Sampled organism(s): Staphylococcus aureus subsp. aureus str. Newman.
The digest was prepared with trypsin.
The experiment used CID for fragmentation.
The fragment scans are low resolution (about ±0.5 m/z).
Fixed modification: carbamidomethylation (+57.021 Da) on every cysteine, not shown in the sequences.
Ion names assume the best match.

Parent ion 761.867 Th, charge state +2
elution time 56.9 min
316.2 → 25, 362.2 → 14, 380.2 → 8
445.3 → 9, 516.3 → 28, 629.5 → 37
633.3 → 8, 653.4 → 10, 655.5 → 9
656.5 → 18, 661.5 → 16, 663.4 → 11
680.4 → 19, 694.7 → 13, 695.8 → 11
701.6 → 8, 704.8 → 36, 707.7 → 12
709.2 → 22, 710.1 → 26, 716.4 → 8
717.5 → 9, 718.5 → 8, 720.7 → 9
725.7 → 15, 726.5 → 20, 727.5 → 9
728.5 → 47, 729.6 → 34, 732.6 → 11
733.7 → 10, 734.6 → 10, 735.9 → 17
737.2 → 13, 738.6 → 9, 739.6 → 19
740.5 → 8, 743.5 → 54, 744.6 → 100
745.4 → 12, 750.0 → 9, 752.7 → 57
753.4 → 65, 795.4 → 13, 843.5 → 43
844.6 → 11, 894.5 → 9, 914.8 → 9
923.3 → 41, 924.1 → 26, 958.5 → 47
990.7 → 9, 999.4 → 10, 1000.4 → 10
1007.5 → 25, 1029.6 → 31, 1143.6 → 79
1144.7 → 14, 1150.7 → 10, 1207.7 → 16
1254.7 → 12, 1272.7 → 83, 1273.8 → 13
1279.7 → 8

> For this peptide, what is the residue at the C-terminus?
It is arginine (R).

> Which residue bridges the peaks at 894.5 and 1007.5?
Measured gap 113.0 versus residue mass 113.1: a match to leucine or isoleucine (L/I).

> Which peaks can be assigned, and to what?
y2 316.2, b3-H2O 362.2, b3 380.2, y3 445.3, y4 516.3, y5 629.5, b6-NH3 663.4, b6 680.4, y12^2 704.8, y6 728.5, precursor-H2O^2 752.7, b7 795.4, y7 843.5, y7 iso1 844.6, b8 894.5, y8 958.5, b9 1007.5, y9 1029.6, y10 1143.6, y10 iso1 1144.7, b11 1207.7, y11-H2O 1254.7, y11 1272.7, y11 iso1 1273.8

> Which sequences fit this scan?
1) NK[+8.0142]ENADDVIAEMR[+10.0083], 0.99

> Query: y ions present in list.
y2, y3, y4, y5, y6, y7, y8, y9, y10, y11 and y12.

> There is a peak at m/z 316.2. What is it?
m/z 316.2 is assigned as y2, that is, the last 2 residues (MR), charge 1+.

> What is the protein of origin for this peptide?
Serine--tRNA ligase (serS, A6QD48), residues 65 to 77.

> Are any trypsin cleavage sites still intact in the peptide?
None were missed.